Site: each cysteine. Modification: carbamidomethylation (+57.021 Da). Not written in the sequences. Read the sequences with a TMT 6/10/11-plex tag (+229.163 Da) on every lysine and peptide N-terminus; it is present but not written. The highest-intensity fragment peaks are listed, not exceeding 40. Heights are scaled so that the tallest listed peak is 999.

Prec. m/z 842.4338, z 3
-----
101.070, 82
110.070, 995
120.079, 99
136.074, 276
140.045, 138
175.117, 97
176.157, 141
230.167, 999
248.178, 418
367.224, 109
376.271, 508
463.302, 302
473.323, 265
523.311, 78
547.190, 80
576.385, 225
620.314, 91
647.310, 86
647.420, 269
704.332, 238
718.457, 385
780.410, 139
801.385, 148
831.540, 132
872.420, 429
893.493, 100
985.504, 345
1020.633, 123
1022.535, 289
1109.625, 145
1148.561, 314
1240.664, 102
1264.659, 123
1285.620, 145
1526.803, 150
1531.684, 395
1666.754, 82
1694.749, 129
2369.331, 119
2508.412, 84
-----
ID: SSNEGPALYHMDYLAALSK
Confidence: 0.99
Modifications: only the fixed ones | Precursor error: -9.6 ppm | Precursor neutral mass: 2524.280 Da | Order not shown by the fragments: S1-E4
Assigned peaks: 110.07 imm. H, 136.07 imm. Y, 230.17 whole tag, 376.27 y1, 463.30 y2, 547.19 internal YHMD, 576.39 y3, 647.31 b4, 647.42 y4, 704.33 b5, 718.46 y5, 801.39 b6, 831.54 y6, 872.42 b7, 985.50 b8, 1109.63 y8, 1148.56 b9, 1240.66 y9, 1285.62 b10, 1531.68 b12, 1666.75 a13, 1694.75 b13

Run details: Source species: Nematostella vectensis. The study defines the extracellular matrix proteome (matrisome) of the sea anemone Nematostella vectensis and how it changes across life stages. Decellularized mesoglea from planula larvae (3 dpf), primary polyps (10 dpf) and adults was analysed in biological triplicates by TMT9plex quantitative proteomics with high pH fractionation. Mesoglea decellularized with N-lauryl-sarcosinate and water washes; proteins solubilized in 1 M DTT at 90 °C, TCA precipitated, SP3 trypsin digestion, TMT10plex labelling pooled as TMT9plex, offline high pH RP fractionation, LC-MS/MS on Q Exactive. Sample conditions: material: decellularized mesoglea (extracellular matrix). The enzyme used for digestion was trypsin. Instrument used: Q Exactive.